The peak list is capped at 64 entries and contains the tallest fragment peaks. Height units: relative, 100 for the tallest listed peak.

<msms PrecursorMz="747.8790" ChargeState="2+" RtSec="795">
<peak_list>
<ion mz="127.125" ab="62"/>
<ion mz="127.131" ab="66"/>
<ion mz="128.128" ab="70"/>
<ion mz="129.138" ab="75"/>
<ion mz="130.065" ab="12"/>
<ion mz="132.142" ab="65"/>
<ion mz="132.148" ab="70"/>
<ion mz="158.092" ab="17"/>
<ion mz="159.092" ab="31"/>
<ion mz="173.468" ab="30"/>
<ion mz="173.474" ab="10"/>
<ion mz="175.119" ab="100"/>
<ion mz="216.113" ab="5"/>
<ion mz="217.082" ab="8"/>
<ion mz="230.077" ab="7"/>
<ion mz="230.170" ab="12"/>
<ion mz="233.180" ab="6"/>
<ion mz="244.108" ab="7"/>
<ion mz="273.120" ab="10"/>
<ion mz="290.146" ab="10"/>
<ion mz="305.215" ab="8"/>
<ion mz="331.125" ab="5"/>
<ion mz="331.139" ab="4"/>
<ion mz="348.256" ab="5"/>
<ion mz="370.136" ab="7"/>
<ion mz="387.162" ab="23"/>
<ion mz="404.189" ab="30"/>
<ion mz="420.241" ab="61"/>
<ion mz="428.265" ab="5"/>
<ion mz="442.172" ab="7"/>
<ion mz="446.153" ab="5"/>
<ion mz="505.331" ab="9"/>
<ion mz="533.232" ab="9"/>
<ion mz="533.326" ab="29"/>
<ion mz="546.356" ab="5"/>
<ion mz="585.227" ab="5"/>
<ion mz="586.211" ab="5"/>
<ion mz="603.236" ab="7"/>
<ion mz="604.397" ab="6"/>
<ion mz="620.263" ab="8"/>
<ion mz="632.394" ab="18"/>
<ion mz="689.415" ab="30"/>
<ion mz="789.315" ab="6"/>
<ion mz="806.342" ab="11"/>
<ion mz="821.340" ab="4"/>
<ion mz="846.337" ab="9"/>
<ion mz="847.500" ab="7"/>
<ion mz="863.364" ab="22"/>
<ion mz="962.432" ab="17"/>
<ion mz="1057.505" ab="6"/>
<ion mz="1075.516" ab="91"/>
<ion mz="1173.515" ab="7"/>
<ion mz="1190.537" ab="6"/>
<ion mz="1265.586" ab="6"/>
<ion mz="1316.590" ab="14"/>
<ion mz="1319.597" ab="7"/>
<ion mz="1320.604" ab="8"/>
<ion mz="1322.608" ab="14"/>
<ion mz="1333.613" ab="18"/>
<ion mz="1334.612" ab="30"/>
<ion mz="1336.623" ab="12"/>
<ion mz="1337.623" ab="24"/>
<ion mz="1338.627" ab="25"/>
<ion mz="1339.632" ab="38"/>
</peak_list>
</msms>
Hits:
- (+304.21)-DIVGWSENDR | firm, 99%
Mods: an iTRAQ 8-plex tag on the N-terminus
Chemical formula: C57[13C]7H99N18[15N]O22
Calculated mass: 1493.7417 Da
Error: +1.2 ppm
Explained intensity: 45%
Bond coverage: 9 of 9
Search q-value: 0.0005
Organism: Saccharomyces cerevisiae
Precursor neutral mass: 1493.743 Da
Stretches of unproven order: none
Matched peaks: y1 = 175.12, y9 = 1075.52, b1 = 420.24, immonium W = 159.09, y3 = 404.19, b4 = 689.42, b2 = 533.33, y3-NH3 = 387.16, y7 = 863.36, b3 = 632.39, y1-NH3 = 158.09, y8 = 962.43, y6 = 806.34, y2 = 290.15, y2-NH3 = 273.12, y4 = 533.23, y7-NH3 = 846.34, a2 = 505.33, tag ion = 305.22, y5 = 620.26, int. SE = 217.08, int. GW = 244.11, y5-NH3 = 603.24, int. ND = 230.08, y9-H2O = 1057.51, a3 = 604.40, y6-NH3 = 789.32, int. GW-CO = 216.11, int. SEND = 446.15, int. SEN = 331.13, int. GWS = 331.14

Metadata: The sample was taken from Saccharomyces cerevisiae. Yeast digests labelled with TMTpro following the SL-TMT protocol; analysed on Orbitrap Fusion/Fusion Lumos by real-time search SPS-MS3 or high-resolution MS2. The proteins underwent trypsin digestion. The spectra were recorded with HCD fragmentation.